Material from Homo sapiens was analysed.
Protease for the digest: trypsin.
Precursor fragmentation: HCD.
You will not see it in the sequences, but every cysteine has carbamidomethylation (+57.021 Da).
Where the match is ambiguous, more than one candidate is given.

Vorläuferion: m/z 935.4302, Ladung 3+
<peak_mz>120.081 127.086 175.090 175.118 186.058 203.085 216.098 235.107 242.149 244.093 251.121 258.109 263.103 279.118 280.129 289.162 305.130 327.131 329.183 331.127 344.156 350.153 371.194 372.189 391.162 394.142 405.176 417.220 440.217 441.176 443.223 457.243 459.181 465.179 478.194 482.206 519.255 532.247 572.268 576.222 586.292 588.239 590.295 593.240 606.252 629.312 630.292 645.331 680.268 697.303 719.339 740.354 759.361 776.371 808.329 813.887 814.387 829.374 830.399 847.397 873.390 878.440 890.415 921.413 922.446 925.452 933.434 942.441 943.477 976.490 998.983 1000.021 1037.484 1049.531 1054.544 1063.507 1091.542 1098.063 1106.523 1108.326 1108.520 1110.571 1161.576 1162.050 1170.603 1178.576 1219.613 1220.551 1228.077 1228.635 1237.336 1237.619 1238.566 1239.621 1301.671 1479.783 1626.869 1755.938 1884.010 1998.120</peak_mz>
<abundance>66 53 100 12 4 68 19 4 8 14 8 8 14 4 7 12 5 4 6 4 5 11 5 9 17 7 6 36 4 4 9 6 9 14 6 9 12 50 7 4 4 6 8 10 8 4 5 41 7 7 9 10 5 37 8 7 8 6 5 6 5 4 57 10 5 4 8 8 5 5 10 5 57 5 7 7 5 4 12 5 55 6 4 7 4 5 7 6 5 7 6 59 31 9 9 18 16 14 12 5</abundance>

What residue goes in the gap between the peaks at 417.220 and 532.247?
A gap of 115.027 fits aspartate (D), residue mass 115.027.

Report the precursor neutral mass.
Subtract 1.00728 from the m/z and multiply the result by 3: 2803.269 Da.

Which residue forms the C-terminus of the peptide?
Arginine, i.e. R.

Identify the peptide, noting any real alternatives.
AMFDQSQIQEFK[GG]EAFNMIDQNR
Conf.: high

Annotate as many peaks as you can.
* 175.118 = y1 +R
* 289.162 = y2 +N
* 417.220 = y3 +Q
* 532.247 = y4 +D
* 645.331 = y5 +I
* 776.371 = y6 +M
* 890.415 = y7 +N
* 1037.484 = y8 +F
* 1108.520 = y9 +A
* 740.354 = y11(2+) +K[GG]E
* 813.887 = y12(2+) +F
* 942.441 = y14(2+) +QE
* 998.983 = y15(2+) +I
* 1106.523 = y17(2+) +SQ
* 1228.077 = y19(2+) +DQ
* 203.085 = b2 +AM
* 350.153 = b3 +F
* 465.179 = b4 +D
* 593.240 = b5 +Q
* 680.268 = b6 +S
* 808.329 = b7 +Q
* 921.413 = b8 +I
* 873.390 = y7-NH3
* 933.434 = y14-H2O(2+)
* 1162.050 = y18-NH3(2+)
* 175.090 = a2
* 216.098 = int. QS
* 235.107 = int. FD-CO
* 242.149 = int. QI
* 244.093 = int. DQ
* 251.121 = int. MF-CO
* 258.109 = int. QE
* 263.103 = int. FD
* 279.118 = int. MF
* 329.183 = int. SQI
* 331.127 = int. DQS
* 344.156 = int. QSQ
* 371.194 = int. IQE
* 372.189 = int. K[GG]E
* 391.162 = int. FDQ
* 394.142 = int. MFD
* 405.176 = int. QEF
* 443.223 = int. K[GG]EA
* 457.243 = int. QSQI
* 459.181 = int. DQSQ
* 478.194 = int. FDQS
* 519.255 = int. EFK[GG]
* 590.295 = int. FK[GG]EA
* 120.081 = Imm-F
* 814.387 = y12(2+) isotope

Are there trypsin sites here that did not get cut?
The peptide contains none.

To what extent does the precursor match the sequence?
From the calculated m/z, 935.4304, an error of -0.2 ppm follows.

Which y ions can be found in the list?
y1, y2, y3, y4, y5, y6, y7, y8, y9, y11, y12, y14, y15, y17 and y19.